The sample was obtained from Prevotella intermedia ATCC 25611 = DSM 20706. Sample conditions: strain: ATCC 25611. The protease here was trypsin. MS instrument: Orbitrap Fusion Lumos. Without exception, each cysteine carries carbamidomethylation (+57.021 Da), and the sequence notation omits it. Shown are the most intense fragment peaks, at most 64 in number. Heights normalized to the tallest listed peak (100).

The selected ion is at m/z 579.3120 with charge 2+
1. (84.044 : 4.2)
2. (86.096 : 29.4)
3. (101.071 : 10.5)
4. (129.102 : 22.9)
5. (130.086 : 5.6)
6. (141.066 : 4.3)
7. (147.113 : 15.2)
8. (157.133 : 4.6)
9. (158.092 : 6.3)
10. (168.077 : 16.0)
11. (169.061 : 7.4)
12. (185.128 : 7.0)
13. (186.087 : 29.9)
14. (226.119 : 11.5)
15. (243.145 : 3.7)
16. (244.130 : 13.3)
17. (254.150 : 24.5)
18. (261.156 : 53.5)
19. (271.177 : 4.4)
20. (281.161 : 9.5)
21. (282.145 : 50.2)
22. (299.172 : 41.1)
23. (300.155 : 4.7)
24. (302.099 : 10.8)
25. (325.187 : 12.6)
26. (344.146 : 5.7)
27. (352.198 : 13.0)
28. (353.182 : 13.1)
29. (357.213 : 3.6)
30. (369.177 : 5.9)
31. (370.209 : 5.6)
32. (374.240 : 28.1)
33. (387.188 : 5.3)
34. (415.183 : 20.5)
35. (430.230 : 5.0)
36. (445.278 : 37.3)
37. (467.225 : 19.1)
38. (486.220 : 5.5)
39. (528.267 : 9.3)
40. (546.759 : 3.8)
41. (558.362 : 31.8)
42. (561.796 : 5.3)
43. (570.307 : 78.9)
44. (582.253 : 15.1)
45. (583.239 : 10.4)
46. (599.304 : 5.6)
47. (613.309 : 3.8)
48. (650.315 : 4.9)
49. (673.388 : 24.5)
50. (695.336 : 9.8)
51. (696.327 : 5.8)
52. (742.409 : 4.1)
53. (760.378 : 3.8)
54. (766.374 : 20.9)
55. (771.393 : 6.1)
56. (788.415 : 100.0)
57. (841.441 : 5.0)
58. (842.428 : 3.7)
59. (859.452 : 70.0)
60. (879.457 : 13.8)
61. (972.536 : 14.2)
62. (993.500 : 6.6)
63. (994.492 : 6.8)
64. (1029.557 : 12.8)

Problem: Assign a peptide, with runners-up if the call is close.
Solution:
1. QGLAN[+0.9840]DIALNK	0.99

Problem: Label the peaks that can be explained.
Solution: y7 = 788.415, parent-18(2+) = 570.307, y8 = 859.452, y2 = 261.156, b3-17 = 282.145, b3 = 299.172, y4 = 445.278, y5 = 558.362, b2 = 186.087, imm L/I = 86.096, y3 = 374.240, y6 = 673.388, y1-18 = 129.102, b8-18 = 766.374, internal LAN[+0.9840]D = 415.183, b5-18 = 467.225, b2-18 = 168.077, y1 = 147.113, b6-18 = 582.253, y9 = 972.536, b9-18 = 879.457, y2-17 = 244.130, b4-17 = 353.182, b4-18 = 352.198, y10 = 1029.557, internal AN[+0.9840]D = 302.099, a1 = 101.071, b6-17 = 583.239, b7-18 = 695.336, b3-18 = 281.161, b2-17 = 169.061, internal LA = 185.128, b10-17 = 994.492, b10-18 = 993.500, a2 = 158.092, y7-17 = 771.393, b7-17 = 696.327, internal N[+0.9840]DI = 344.146, b4 = 370.209, y1-17 = 130.086, y8(2+) = 430.230, y8-18 = 841.441, internal LAN[+0.9840] = 300.155, internal LA-28 = 157.133, a3 = 271.177, imm Q-17 = 84.044, y8-17 = 842.428, y2-18 = 243.145, y3-17 = 357.213

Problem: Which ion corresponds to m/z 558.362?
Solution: The ion at m/z 558.362 is y5, corresponding to the last 5 residues (IALNK), charge 1+.

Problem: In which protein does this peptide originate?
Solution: Hemin-binding protein (CTM58_03705, A0A2M8TTK8), residues 147 to 157; the same sequence is also encoded elsewhere (other genes: 13).